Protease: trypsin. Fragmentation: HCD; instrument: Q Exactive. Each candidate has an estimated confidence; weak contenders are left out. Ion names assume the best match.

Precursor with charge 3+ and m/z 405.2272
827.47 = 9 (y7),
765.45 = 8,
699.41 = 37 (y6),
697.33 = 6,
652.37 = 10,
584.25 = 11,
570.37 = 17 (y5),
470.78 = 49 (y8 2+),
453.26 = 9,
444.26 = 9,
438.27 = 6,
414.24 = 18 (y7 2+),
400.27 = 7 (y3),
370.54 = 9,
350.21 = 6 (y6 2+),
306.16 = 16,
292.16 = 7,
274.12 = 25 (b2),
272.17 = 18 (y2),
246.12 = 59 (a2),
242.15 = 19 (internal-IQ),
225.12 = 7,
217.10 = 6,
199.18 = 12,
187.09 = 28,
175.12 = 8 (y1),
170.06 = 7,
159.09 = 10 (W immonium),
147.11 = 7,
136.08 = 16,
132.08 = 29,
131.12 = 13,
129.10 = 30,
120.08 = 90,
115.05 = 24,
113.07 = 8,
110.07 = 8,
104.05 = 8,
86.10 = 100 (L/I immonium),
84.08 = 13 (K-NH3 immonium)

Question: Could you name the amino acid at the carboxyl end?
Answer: Arginine, symbol R.

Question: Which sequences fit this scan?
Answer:
- SWIQEGLKPR 0.99

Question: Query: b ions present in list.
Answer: b2.